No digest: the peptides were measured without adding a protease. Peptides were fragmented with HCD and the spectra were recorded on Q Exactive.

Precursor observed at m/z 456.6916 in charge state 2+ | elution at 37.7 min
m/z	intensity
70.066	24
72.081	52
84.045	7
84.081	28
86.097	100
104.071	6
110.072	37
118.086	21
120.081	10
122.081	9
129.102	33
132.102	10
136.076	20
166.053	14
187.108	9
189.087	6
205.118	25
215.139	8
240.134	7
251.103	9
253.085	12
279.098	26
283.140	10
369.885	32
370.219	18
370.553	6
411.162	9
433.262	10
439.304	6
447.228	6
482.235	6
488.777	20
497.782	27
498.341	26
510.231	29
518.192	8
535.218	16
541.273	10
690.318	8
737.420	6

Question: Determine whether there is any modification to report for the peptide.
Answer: Yes, this peptide has oxidation on M8.

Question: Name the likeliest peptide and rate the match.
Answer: YDVPANSM(+15.99) [near certain, 99%]

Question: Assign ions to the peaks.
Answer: 70.066 = immonium P, 72.081 = immonium V, 136.076 = immonium Y, 166.053 = y1, 189.087 = y2-CH4SO, 251.103 = a2, 253.085 = y2, 279.098 = b2, 283.140 = internal-PAN, 518.192 = y5-NH3, 535.218 = y5

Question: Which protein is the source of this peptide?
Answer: Mitotic checkpoint protein BUB3 (BUB3, O43684), residues 42 to 49.